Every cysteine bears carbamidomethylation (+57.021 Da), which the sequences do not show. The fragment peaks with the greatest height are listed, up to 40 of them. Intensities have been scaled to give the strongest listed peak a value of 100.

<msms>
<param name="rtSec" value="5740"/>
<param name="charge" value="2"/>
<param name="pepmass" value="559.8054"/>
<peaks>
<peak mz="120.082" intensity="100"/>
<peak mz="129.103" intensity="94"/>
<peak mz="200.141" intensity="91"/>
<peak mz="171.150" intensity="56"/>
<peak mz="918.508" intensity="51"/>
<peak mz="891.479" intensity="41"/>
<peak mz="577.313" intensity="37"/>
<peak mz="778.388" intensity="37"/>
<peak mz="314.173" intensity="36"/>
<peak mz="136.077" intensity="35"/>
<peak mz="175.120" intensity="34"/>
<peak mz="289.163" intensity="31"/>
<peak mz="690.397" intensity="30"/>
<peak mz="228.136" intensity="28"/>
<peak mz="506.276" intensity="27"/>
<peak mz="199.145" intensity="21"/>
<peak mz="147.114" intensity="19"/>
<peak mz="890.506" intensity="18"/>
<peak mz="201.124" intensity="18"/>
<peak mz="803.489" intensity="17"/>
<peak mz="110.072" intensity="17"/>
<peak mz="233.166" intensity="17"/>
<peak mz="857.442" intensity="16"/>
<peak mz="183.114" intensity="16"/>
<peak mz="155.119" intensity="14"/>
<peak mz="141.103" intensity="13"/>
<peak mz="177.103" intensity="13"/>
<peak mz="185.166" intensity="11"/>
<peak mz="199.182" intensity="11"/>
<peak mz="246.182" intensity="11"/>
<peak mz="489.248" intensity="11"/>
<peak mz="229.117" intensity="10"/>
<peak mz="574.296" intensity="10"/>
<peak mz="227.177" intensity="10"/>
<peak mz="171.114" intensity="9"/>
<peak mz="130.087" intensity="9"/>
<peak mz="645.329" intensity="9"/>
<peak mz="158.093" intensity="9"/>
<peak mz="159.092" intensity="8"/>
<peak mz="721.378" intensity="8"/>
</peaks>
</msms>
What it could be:
1. NILGFAVDNR, 99%
PTMs: none | Chemical formula: C49H79N15O15 | Calculated mass: 1117.5880 Da | Intensity explained: 36% | Bond coverage: 5 of 9 | From protein: Iron-sulfur cluster assembly factor IBA57 homolog, mitochondrial (CAF17, Q5AEF0) | Location: 212-221 | Protein's organism: Candida albicans | Residues the ladder does not order: N1-I2, G4-F5, A6-D8
Annotated peaks:
- y1, 175.120
- y2, 289.163
- y5, 574.296
- y7, 778.388
- y8, 891.479
- b2, 228.136
- y1-NH3, 158.093
- a2, 200.141
- immonium F, 120.082

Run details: The biological material was derived from Candida albicans. Experimental condition: material: isolated mitochondria; extract: FASP trypsin digest. Proteins were proteolysed with trypsin. MS instrument: LTQ Orbitrap Elite | fragmentation: HCD.